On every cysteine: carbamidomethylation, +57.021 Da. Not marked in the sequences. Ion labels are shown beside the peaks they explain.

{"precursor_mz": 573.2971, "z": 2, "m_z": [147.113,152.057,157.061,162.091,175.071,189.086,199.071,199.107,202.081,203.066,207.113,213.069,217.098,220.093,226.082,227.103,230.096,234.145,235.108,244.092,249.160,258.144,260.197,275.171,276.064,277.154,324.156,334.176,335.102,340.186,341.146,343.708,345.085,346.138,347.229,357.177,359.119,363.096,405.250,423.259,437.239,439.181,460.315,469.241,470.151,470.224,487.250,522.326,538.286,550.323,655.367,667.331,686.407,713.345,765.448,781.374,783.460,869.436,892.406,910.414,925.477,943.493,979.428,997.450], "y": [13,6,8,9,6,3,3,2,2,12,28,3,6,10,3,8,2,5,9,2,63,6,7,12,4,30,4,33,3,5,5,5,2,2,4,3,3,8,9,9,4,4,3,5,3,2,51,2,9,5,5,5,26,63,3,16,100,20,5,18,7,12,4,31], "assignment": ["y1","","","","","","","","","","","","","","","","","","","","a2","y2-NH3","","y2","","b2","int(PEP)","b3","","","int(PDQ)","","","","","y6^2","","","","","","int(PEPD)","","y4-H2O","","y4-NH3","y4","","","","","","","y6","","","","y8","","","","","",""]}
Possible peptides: {"YIGVPEPDQK": "99%"}
Modifications: none
Chemical formula: C52H80N12O17
Monoisotopic mass: 1144.5764 Da
Bond coverage: 6 of 9
Species: Caenorhabditis elegans
Precursor neutral mass: 1144.580 Da
Order not shown by the fragments: Y1-I2, P5-E6, P7-D8

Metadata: The sample was taken from Caenorhabditis elegans. The sample: material: whole worm lysate, RNA bait pulldown; time: gravid adult; medium: NGM plates with E. coli HB101. Digestion: trypsin. Tandem mass spectra were obtained on Q Exactive. Charge deconvolution was applied to those fragments whose charge was readable.